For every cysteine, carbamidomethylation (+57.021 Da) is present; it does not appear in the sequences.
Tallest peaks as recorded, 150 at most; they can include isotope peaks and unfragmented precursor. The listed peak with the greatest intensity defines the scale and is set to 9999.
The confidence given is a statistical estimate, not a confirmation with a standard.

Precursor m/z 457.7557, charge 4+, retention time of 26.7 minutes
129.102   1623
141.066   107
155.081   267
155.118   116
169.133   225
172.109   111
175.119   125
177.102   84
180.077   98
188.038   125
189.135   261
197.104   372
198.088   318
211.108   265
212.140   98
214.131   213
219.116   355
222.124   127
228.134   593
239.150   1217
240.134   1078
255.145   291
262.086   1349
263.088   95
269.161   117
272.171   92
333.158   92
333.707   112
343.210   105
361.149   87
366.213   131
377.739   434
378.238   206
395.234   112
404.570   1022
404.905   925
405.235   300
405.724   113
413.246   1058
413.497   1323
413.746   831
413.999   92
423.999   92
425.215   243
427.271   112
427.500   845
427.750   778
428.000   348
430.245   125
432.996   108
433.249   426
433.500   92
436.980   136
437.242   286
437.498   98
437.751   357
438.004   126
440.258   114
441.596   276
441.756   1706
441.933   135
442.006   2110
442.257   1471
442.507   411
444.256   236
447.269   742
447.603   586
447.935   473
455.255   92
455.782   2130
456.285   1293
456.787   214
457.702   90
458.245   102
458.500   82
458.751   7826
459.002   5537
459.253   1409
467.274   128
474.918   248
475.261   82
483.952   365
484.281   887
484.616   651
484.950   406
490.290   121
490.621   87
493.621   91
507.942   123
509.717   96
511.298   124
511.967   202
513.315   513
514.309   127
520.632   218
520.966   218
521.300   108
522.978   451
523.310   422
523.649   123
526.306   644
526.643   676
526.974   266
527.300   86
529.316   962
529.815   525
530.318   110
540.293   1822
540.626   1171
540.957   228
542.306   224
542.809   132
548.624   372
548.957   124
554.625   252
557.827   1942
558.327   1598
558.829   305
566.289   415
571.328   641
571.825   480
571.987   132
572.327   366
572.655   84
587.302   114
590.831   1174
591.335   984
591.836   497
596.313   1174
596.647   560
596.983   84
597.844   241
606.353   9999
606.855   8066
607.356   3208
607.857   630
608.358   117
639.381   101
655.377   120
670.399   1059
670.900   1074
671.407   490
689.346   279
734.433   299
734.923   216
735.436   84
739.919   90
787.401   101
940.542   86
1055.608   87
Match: GGM(ox)VQKPGFGVGR(me2)GLAPR
Chance of being right: 90%
Runners-up: none in contention
Modified residues: oxidation on M3 and dimethylation on R13; Molecular formula: C80H134N26O21S; Monoisotopic mass: 1826.9938 Da; Error: -0.0 ppm; Bond coverage: 15 of 17; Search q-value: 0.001; Protein: Ras GTPase-activating protein-binding protein 1 (G3BP1, Q13283); Residues whose order the peaks leave open: G14-L15
Assigned peaks:
175.119	y1
272.171	y2
343.210	y3
172.109	y3²⁺
513.315	y5
377.739	y7²⁺
427.271	y8²⁺
455.782	y9²⁺
529.316	y10²⁺
557.827	y11²⁺
606.353	y12²⁺
404.570	y12³⁺
670.399	y13²⁺
447.269	y13³⁺
734.433	y14²⁺
522.978	y15³⁺
571.987	y16³⁺
262.086	b3
361.149	b4
566.289	b12²⁺
255.145	y2-NH3
597.844	y12-NH3²⁺
198.088	b3-CH4SO
425.215	b5-CH4SO
333.158	a4
441.756	prec-CH4SO⁴⁺
155.081	int(PG)
228.134	int(VQ)
430.245	int(KPGF)
263.088	b3 iso1
378.238	y7²⁺ iso1
404.905	y12³⁺ iso1
442.006	prec-CH4SO⁴⁺ iso1
442.257	prec-CH4SO⁴⁺ iso2
442.507	prec-CH4SO⁴⁺ iso3
447.603	y13³⁺ iso1
447.935	y13³⁺ iso2
456.285	y9²⁺ iso1
456.787	y9²⁺ iso2
523.310	y15³⁺ iso1
523.649	y15³⁺ iso2
529.815	y10²⁺ iso1
530.318	y10²⁺ iso2
558.327	y11²⁺ iso1
558.829	y11²⁺ iso2
606.855	y12²⁺ iso1
607.356	y12²⁺ iso2
607.857	y12²⁺ iso3
670.900	y13²⁺ iso1
671.407	y13²⁺ iso2

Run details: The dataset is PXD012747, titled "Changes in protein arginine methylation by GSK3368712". The sample was obtained from Homo sapiens. The enzyme used for digestion was trypsin. Fragmentation was done with HCD.